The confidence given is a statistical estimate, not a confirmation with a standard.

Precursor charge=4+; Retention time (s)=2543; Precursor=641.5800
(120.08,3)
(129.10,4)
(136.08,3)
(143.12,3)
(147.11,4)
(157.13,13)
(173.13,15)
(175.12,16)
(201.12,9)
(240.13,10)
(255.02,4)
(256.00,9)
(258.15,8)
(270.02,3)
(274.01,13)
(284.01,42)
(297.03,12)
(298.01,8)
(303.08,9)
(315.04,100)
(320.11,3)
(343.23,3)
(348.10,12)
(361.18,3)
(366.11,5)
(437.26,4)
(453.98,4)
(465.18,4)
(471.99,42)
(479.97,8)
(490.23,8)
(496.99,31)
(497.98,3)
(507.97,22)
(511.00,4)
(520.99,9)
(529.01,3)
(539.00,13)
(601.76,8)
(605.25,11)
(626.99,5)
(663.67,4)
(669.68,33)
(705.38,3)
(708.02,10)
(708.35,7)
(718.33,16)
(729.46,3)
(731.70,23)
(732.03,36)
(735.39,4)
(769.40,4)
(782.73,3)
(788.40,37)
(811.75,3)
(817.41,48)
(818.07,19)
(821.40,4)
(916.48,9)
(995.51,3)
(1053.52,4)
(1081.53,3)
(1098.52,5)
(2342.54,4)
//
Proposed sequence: LSGLADQMVARGNLGVYQETRER - 90%
Mods: none
Calculated monoisotopic mass: 2562.2973 Da
Precursor mass error: -2.5 ppm
Intensity explained: 34%
Backbone bonds with an ion: 8 of 22
Protein: CD2 antigen cytoplasmic tail-binding protein 2 (CD2BP2, O95400)
Observed mass: 2562.291 Da
Residues the ladder does not order: M8-E22
Annotated peaks:
136.08,imm. Y
173.13,a2+
175.12,y1+
201.12,b2+
240.13,b3-H2O+
258.15,b3+
626.99,y16+++
669.68,y17+++
705.38,b14-NH3++
708.02,y18+++
731.70,y19+++
732.03,y19+++ M+1
769.40,y20+++
788.40,y21+++
817.41,y22+++
995.51,y17-NH3++

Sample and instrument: In terms of species, the sample is from Homo sapiens. Digested with trypsin. Fragment ions were generated by HCD.